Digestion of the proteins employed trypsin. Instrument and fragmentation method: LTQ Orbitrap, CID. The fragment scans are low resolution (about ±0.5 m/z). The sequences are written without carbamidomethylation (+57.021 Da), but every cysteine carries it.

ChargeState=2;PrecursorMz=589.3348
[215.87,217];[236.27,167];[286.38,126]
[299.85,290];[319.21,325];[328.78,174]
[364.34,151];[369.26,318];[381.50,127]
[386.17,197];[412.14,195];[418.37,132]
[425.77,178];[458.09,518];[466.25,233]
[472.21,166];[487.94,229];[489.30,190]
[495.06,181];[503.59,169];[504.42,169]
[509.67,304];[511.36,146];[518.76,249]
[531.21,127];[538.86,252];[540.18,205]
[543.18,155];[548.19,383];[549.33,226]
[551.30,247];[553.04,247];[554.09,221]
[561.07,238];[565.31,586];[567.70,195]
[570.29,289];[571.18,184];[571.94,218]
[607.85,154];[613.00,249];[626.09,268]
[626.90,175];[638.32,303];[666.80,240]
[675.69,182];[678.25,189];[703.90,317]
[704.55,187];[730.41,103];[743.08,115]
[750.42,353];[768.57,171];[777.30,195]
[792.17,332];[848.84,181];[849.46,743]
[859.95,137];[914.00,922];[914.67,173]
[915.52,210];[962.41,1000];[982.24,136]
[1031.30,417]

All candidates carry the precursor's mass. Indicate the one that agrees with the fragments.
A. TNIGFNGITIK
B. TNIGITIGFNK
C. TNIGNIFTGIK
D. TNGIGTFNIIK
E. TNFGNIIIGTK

Candidate C.

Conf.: 99%
Explained peaks: b2 = 215.87 | b4 = 386.17 | y10²⁺ = 538.86 | y5 = 565.31 | b6 = 613.00 | y6 = 678.25 | y7 = 792.17 | y8 = 849.46 | y9 = 962.41 | b10 = 1031.30